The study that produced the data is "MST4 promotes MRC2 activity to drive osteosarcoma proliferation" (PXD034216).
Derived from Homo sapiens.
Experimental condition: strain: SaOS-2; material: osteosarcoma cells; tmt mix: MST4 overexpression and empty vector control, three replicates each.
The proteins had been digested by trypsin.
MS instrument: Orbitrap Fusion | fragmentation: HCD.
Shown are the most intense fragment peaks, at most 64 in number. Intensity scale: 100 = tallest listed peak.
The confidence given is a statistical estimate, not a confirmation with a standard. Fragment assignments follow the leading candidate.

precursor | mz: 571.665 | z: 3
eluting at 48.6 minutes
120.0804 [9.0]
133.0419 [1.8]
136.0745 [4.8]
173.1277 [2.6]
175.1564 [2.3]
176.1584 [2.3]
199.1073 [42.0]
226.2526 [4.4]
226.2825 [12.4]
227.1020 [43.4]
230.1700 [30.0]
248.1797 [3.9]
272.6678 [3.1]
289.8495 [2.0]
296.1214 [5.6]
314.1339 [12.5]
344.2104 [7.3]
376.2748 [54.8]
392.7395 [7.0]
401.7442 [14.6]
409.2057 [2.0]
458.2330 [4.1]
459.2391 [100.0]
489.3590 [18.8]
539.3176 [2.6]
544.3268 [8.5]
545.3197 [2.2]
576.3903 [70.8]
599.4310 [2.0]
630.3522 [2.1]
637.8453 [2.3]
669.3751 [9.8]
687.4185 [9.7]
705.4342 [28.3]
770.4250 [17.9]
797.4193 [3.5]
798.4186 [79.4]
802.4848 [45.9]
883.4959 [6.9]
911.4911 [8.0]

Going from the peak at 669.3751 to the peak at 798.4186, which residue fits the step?
Gap: 129.0435 | Match: glutamate (E) | Residue mass: 129.0426

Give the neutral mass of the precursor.
1711.973 Da [(m/z − 1.00728) × 3].

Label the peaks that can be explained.
199.1073 is int PE-CO, 227.1020 is int PE, 230.1700 is tag ion, 296.1214 is int PES-H2O, 314.1339 is int PES, 344.2104 is b1, 376.2748 is y1, 392.7395 is y5-H2O++, 401.7442 is y5++, 459.2391 is b2, 489.3590 is y2, 544.3268 is a3, 576.3903 is y3, 669.3751 is b4, 687.4185 is y4-H2O, 705.4342 is y4, 770.4250 is a5, 798.4186 is b5, 802.4848 is y5

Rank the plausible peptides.
[TMT6plex]-NDIPEIPESIK[TMT6plex] (99%)

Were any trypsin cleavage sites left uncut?
No missed cleavages.

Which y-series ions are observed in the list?
y1, y2, y3, y4 and y5.

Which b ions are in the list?
b1, b2, b4 and b5.